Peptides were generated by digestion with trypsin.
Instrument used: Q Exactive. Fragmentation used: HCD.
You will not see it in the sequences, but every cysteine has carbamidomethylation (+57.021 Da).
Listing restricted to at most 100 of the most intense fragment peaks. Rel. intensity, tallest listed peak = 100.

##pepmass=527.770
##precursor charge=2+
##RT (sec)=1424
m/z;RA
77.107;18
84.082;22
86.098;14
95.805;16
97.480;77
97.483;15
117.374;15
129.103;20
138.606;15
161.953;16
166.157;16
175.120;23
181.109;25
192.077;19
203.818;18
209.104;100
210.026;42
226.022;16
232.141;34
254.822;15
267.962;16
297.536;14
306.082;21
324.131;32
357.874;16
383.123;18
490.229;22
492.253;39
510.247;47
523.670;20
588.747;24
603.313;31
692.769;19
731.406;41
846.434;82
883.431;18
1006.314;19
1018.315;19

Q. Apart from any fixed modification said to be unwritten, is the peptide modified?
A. No.

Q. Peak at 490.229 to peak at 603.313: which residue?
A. Gap 113.084: leucine or isoleucine (L/I), residue mass 113.084.

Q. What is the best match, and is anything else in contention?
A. AHDKLEEGR (0.99)

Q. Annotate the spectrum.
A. 175.120: y1+, 232.141: y2+, 490.229: y4+, 603.313: y5+, 731.406: y6+, 846.434: y7+, 492.253: y8++, 209.104: b2+, 324.131: b3+, 181.109: a2+, 84.082: K-NH3 immonium, 86.098: L/I immonium